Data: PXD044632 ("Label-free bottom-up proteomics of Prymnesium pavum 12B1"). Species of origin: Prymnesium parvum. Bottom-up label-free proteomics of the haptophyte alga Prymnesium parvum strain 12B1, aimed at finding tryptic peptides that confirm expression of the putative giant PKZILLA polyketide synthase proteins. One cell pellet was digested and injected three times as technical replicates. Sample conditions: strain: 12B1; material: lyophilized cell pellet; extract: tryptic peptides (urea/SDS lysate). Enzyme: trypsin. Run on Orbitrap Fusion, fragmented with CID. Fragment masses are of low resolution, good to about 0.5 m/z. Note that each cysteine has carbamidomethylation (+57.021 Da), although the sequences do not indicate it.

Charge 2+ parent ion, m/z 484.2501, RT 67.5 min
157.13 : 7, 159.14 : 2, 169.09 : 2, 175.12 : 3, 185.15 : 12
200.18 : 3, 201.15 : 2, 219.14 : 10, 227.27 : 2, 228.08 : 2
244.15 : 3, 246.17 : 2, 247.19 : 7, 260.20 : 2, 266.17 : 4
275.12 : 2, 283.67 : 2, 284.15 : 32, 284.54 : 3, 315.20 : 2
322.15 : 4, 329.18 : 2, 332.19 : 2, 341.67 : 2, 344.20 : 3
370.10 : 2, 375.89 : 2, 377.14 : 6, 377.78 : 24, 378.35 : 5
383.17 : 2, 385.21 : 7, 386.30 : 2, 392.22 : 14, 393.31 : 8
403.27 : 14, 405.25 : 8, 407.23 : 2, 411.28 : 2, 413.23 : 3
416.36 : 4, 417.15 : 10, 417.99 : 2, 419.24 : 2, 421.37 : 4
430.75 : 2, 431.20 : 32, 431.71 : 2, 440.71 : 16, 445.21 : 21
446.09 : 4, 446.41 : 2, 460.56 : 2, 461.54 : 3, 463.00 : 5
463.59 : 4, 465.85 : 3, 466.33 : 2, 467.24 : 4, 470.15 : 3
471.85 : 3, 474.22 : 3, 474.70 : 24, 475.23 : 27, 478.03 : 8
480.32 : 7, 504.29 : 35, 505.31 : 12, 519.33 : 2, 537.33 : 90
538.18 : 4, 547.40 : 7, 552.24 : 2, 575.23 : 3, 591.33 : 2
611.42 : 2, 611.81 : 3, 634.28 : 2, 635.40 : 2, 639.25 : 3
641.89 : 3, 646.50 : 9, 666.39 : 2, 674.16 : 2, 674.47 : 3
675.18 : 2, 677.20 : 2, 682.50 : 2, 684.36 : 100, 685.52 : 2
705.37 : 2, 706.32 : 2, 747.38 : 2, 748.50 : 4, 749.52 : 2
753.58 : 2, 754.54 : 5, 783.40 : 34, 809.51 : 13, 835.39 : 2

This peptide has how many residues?
A total of 9 residues.

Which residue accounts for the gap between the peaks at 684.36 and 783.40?
Subtraction gives 99.04, which matches the residue mass of valine (V) (99.07).

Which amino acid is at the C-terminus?
R, that is, arginine.

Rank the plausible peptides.
- SPVFGSFAR	0.99

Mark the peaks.
175.12 = y1, 246.17 = y2, 480.32 = y4, 537.33 = y5, 684.36 = y6, 783.40 = y7, 392.22 = y7++, 440.71 = y8++, 185.15 = b2, 284.15 = b3, 431.20 = b4, 575.23 = b6, 266.17 = b3-H2O, 413.23 = b4-H2O, 403.27 = a4, 475.23 = prec-H2O++, 538.18 = y5 iso1, 685.52 = y6 iso1